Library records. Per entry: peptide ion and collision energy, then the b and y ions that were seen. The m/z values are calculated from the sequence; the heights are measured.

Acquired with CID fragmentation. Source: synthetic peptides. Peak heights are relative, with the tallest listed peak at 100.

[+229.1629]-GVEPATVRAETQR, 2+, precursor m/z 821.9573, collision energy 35
287.192 | 13 [b1]
386.260 | 23 [b2]
404.225 | 23 [y3]
515.303 | 100 [b3]
516.283 | 13 [y9 2+]
533.268 | 6 [y4]
555.827 | 10 [b9 2+]
564.810 | 97 [y10 2+]
604.305 | 16 [y5]
620.348 | 16 [b10 2+]
629.331 | 10 [y11 2+]
670.872 | 6 [b11 2+]
678.865 | 6 [y12 2+]
683.393 | 13 [b5]
734.901 | 45 [b12 2+]
760.406 | 16 [y6]
784.440 | 19 [b6]
883.509 | 6 [b7]
1039.610 | 13 [b8]
1110.647 | 13 [b9]
1128.612 | 68 [y10]
1239.689 | 39 [b10]
1257.655 | 6 [y11]
1340.737 | 6 [b11]
1468.796 | 26 [b12]

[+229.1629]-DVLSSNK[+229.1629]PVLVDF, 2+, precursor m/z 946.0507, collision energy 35
345.197 | 5 [b1]
444.266 | 5 [b2]
523.826 | 1 [y7 2+]
557.350 | 5 [b3]
580.847 | 2 [y8 2+]
601.861 | 15 [b7 2+]
644.382 | 5 [b4]
650.387 | 4 [b8 2+]
689.387 | 3 [y6]
699.922 | 28 [b9 2+]
724.422 | 3 [y11 2+]
731.414 | 2 [b5]
756.464 | 49 [b10 2+]
773.956 | 3 [y12 2+]
805.998 | 46 [b11 2+]
845.457 | 5 [b6]
863.511 | 100 [b12 2+]
1046.645 | 2 [y7]
1160.688 | 1 [y8]
1202.714 | 8 [b7]
1247.720 | 1 [y9]
1334.752 | 3 [y10]
1398.836 | 2 [b9]
1447.836 | 2 [y11]
1546.904 | 1 [y12]

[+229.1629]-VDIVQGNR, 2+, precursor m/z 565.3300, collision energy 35
175.119 | 15 [y1]
237.625 | 3 [y4 2+]
287.159 | 1 [y5 2+]
289.162 | 2 [y2]
329.239 | 22 [b1]
343.701 | 2 [y6 2+]
346.183 | 8 [y3]
401.214 | 1 [y7 2+]
444.266 | 100 [b2]
474.242 | 9 [y4]
557.350 | 52 [b3]
573.310 | 11 [y5]
656.418 | 39 [b4]
686.394 | 93 [y6]
784.477 | 38 [b5]
801.421 | 45 [y7]
841.498 | 11 [b6]
955.541 | 31 [b7]

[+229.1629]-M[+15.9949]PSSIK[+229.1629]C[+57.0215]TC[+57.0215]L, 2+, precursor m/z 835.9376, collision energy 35
377.206 | 25 [b1]
553.211 | 2 [y4]
559.836 | 6 [b6 2+]
561.290 | 2 [b3]
639.851 | 7 [b7 2+]
648.322 | 25 [b4]
690.375 | 13 [b8 2+]
761.406 | 10 [b5]
770.390 | 15 [b9 2+]
910.469 | 18 [y5]
1023.553 | 6 [y6]
1110.585 | 8 [y7]
1118.664 | 3 [b6]
1197.617 | 3 [y8]
1294.670 | 100 [y9]

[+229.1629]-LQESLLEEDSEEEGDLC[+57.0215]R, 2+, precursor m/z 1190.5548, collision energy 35
343.254 | 3 [b1]
448.234 | 32 [y3]
471.313 | 15 [b2]
563.261 | 2 [y4]
600.355 | 28 [b3]
620.282 | 21 [y5]
669.759 | 7 [y11 2+]
687.387 | 26 [b4]
749.325 | 16 [y6]
790.823 | 1 [y13 2+]
800.472 | 35 [b5]
878.367 | 18 [y7]
913.556 | 35 [b6]
1007.410 | 5 [y8]
1019.431 | 2 [y17 2+]
1042.598 | 35 [b7]
1094.442 | 100 [y9]
1171.641 | 12 [b8]
1209.469 | 14 [y10]
1286.668 | 72 [b9]
1338.511 | 18 [y11]
1373.700 | 5 [b10]
1467.554 | 17 [y12]
1502.742 | 12 [b11]
1580.638 | 14 [y13]
1631.785 | 9 [b12]
1693.722 | 5 [y14]
1760.828 | 11 [b13]
1780.754 | 12 [y15]
1817.849 | 2 [b14]
1909.797 | 4 [y16]
1932.876 | 17 [b15]

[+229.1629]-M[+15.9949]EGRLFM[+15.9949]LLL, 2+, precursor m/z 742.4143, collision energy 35
245.186 | 2 [y2]
358.270 | 1 [y3]
377.206 | 4 [b1]
490.265 | 4 [b6 2+]
506.248 | 13 [b2]
563.270 | 8 [b3]
620.325 | 46 [b8 2+]
676.867 | 100 [b9 2+]
719.371 | 5 [b4]
832.455 | 2 [b5]
978.581 | 19 [y8]
979.523 | 12 [b6]
1107.623 | 6 [y9]
1126.559 | 4 [b7]
1239.643 | 2 [b8]

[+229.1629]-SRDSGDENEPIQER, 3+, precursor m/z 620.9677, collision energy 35
175.119 | 1 [y1]
237.155 | 2 [b2 2+]
294.669 | 18 [b3 2+]
304.162 | 3 [y2]
317.202 | 1 [b1]
321.682 | 4 [y5 2+]
338.185 | 2 [b4 2+]
366.696 | 2 [b5 2+]
424.209 | 100 [b6 2+]
432.220 | 7 [y3]
473.303 | 1 [b2]
488.730 | 22 [b7 2+]
545.304 | 19 [y4]
565.260 | 2 [y9 2+]
588.330 | 28 [b3]
593.770 | 7 [y10 2+]
610.273 | 46 [b9 2+]
642.357 | 66 [y5]
658.799 | 14 [b10 2+]
715.341 | 25 [b11 2+]
771.400 | 10 [y6]
772.850 | 4 [y13 2+]
779.371 | 20 [b12 2+]
843.892 | 24 [b13 2+]
847.411 | 5 [b6]
885.442 | 14 [y7]
976.453 | 1 [b7]
1014.485 | 33 [y8]
1090.496 | 2 [b8]
1186.533 | 1 [y10]
1219.539 | 3 [b9]
1273.566 | 5 [y11]

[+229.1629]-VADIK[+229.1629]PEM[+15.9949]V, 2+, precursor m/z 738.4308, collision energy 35
265.122 | 2 [y2]
329.239 | 16 [b1]
400.276 | 7 [b2]
491.217 | 11 [y4]
493.326 | 42 [b5 2+]
515.303 | 100 [b3]
541.852 | 3 [b6 2+]
606.374 | 59 [b7 2+]
628.387 | 16 [b4]
679.891 | 26 [b8 2+]
848.475 | 12 [y5]
961.559 | 60 [y6]
985.645 | 31 [b5]
1076.586 | 8 [y7]
1082.697 | 2 [b6]
1147.623 | 17 [y8]
1211.740 | 1 [b7]